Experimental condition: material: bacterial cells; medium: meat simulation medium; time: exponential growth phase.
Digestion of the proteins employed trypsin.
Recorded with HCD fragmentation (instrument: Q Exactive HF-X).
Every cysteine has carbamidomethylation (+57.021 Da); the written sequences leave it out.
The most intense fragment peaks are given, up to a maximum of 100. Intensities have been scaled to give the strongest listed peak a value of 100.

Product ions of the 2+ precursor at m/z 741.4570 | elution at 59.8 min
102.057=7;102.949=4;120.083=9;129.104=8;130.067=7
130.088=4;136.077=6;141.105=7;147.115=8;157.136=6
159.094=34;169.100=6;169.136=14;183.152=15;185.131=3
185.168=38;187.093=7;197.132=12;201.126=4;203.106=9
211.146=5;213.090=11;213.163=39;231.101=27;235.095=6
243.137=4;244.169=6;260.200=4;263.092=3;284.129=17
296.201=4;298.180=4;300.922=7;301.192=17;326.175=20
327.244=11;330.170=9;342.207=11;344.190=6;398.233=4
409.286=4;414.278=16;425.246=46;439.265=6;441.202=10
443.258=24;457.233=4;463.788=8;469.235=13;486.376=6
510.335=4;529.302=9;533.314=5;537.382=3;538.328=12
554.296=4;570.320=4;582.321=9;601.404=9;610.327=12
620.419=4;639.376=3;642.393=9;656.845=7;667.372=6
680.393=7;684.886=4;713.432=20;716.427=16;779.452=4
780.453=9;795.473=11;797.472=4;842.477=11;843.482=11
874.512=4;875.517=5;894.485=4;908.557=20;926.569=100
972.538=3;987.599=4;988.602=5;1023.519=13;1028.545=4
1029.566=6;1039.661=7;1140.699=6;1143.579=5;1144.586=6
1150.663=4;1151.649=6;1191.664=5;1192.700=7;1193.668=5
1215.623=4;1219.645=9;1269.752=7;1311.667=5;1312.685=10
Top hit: VIETIPIN(+0.98)DLLLK
Confidence: firm, 99%
PTMs: deamidation on N8
Chemical formula: C69H120N14O21
Calculated monoisotopic mass: 1480.8752 Da
Precursor mass error: +16.3 ppm
Matched intensity: 42%
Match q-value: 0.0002
Protein: Putative magnesium efflux pump (yhdP, A0A2X0RRQ0)
Residues: 293-305
Protein's organism: Brochothrix thermosphacta
Order taken from the database: V1-I2, P6-I7
Fragment matches:
147.12	y1+
260.20	y2+
486.38	y4+
601.40	y5+
716.43	y6+
926.57	y8+
463.79	y8++
1039.66	y9+
1140.70	y10+
1269.75	y11+
213.16	b2+
342.21	b3+
443.26	b4+
129.10	y1-H2O+
130.09	y1-NH3+
908.56	y8-H2O+
425.25	b4-H2O+
538.33	b5-H2O+
185.17	a2+
326.18	internal-PIN(+0.98)
439.27	internal-IPIN(+0.98)
441.20	internal-PIN(+0.98)D
457.23	internal-IN(+0.98)DL
667.37	internal-PIN(+0.98)DLL
102.06	immonium E